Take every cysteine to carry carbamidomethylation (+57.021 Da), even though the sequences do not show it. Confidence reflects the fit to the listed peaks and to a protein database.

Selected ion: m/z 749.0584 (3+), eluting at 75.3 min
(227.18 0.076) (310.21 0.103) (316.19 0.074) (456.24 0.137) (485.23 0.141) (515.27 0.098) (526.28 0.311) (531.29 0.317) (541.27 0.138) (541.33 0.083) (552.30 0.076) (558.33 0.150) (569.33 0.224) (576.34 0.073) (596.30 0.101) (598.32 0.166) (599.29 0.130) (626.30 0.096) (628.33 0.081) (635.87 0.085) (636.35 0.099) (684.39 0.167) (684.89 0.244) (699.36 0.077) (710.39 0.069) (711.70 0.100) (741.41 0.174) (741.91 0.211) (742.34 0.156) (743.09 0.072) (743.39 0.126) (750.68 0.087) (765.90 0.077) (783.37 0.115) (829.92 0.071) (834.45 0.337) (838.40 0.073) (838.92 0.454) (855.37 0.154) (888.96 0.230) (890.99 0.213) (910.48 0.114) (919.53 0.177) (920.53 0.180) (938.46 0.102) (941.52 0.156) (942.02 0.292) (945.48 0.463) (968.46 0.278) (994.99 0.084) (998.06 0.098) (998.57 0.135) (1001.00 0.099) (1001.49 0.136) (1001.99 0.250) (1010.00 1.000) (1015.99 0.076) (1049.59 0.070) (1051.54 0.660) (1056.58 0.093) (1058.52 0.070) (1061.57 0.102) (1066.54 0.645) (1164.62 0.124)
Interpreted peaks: b2 227.18; PLV internal 310.21; LENV internal 456.24; y9++ 526.28; b9++ 541.27; a5 541.33; b5-NH3 552.30; b5 569.33; b6-NH3 699.36; y6 742.34; prec-NH3+++ 743.39; y14-H2O++ 829.92; y14++ 838.92; y16++ 945.48; y17-H2O++ 1001.00; y17-NH3++ 1001.49; y17-NH3++ M+1 1001.99; y17++ 1010.00; y9 1051.54; y18++ 1066.54; y10 1164.62
Likeliest peptide: ILENVFNNHLPLVDLDHDK [highly likely, 90%]
Precursor mass error: -0.2 ppm | Cleavages seen: 7 of 18 | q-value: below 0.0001 | Protein match: Saposin B-type domain-containing protein (EDS130_LOCUS8665, A0A815RC14) | Position in protein: 163-181 | Neutral mass: 2244.153 Da | Residues whose order the peaks leave open: N4-V5, F6-H9, P11-V13, D14-K19

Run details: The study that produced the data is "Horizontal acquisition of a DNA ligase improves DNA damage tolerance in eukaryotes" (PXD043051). Sample organism: Adineta vaga. Experimental condition: material: whole animal soluble protein extract. Proteins were cut into peptides with trypsin. Analysis was carried out on timsTOF Pro.